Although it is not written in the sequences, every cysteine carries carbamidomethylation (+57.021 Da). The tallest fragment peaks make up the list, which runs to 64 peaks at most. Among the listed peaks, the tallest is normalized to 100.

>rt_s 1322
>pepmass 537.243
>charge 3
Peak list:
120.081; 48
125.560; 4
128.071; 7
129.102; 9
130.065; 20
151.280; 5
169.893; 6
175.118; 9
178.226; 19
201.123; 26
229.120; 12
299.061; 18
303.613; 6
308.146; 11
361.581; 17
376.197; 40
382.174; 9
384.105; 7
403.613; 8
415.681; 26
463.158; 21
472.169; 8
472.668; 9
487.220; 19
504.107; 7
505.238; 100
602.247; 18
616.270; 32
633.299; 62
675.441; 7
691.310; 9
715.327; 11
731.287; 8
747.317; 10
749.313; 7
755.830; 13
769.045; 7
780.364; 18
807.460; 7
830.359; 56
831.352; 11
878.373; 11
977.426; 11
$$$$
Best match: VEKDNEDFQESNR (secure, 99%)
Modifications: none | Intensity explained: 69% | Bond coverage: 8 of 12 | Measured neutral mass: 1608.707 Da
Ion assignments:
120.08,imm F
175.12,y1
201.12,a2
229.12,b2
308.15,y5-H2O 2+
376.20,y3
382.17,y6-NH3 2+
415.68,b7 2+
487.22,y4-H2O
505.24,y4
616.27,y5-NH3
633.30,y5
691.31,y11 2+
715.33,b6
747.32,y12-NH3 2+
755.83,y12 2+
780.36,y6
830.36,b7
878.37,y7-NH3
977.43,b8

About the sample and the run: The digestion used trypsin. Acquisition details: instrument Orbitrap Fusion Lumos, fragmentation HCD.